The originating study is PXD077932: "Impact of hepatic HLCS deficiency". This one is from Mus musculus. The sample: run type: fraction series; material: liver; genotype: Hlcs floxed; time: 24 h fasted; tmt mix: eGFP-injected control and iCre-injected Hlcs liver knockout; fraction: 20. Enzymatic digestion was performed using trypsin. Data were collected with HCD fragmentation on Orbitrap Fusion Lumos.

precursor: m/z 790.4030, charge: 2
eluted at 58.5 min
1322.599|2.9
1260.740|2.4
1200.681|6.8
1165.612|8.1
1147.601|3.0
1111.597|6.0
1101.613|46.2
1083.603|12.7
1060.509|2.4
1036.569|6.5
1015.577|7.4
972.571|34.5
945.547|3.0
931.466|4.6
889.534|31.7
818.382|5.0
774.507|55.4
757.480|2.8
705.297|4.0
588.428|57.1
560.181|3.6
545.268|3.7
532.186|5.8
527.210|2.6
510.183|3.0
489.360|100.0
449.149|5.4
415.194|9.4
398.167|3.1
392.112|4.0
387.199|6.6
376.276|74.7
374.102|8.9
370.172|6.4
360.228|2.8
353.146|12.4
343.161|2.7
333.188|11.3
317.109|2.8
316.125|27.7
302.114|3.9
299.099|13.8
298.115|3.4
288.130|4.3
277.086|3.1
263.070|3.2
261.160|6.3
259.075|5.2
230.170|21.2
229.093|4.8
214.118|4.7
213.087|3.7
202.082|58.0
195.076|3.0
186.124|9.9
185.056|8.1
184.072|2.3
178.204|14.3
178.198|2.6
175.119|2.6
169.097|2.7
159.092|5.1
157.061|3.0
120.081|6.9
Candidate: SNNVEM[Oxidation]DWVLK[TMT6plex]
Estimated probability: 0.99
Molecular formula: C66[13C]4H111N16[15N]O22S; Calculated monoisotopic mass: 1578.7915 Da; Precursor error: -0.0 ppm; Bonds covered: 9 of 10; Protein's organism: Mus musculus; Neutral mass: 1578.791 Da; Stretches of unproven order: S1-N2
Annotated peaks: 159.09 imm W, 184.07 b(2)-H2O, 185.06 b(2)-NH3, 186.12 NV-CO internal, 202.08 b(2), 214.12 NV internal, 229.09 NN internal, 230.17 tag ion, 259.08 EM[Oxidation]-H2O internal, 263.07 M[Oxidation]D internal, 277.09 EM[Oxidation] internal, 288.13 a(3), 298.12 b(3)-H2O, 299.10 b(3)-NH3, 302.11 DW internal, 316.13 b(3), 343.16 NVE internal, 374.10 EM[Oxidation]D-H2O internal, 376.28 y(1), 387.20 a(4), 392.11 EM[Oxidation]D internal, 398.17 b(4)-NH3, 415.19 b(4), 449.15 M[Oxidation]DW internal, 489.36 y(2), 527.21 b(5)-NH3, 588.43 y(3), 757.48 y(4)-NH3, 774.51 y(4), 889.53 y(5), 972.57 y(6)-CH4SO, 1036.57 y(6), 1101.61 y(7)-CH4SO, 1147.60 y(7)-H2O, 1165.61 y(7), 1200.68 y(8)-CH4SO